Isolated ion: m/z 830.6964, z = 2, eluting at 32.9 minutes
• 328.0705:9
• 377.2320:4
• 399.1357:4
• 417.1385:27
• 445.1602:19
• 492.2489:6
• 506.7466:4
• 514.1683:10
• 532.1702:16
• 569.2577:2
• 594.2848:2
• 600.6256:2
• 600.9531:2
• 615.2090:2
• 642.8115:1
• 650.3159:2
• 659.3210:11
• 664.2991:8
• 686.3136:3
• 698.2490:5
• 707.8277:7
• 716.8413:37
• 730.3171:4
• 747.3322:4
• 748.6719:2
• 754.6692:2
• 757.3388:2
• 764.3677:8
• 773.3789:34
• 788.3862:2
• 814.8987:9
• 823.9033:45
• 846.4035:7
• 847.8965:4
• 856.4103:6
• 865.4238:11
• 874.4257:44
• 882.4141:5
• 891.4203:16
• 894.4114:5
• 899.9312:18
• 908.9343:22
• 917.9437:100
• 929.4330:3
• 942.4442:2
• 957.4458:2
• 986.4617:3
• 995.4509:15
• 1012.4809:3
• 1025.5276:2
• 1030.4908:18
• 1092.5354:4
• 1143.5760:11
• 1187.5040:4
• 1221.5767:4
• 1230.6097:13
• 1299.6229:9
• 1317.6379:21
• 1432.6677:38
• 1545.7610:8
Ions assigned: none
Assignment: unknown
Neutral mass: 1659.378 Da

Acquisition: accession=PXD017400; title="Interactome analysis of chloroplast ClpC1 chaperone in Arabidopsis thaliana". The sample derives from Arabidopsis thaliana. In vivo substrate trapping of the chloroplast chaperone CLPC1 in Arabidopsis thaliana. Rosette leaf extracts from plants expressing STREPII-tagged CLPC1 wild type or a Walker B trap mutant were affinity purified and analysed by gel-slice LC-MS/MS to find enriched interactors. The sample: material: rosette leaf, StrepTactin affinity eluate. Proteolytic enzyme: trypsin. The data come from Q Exactive.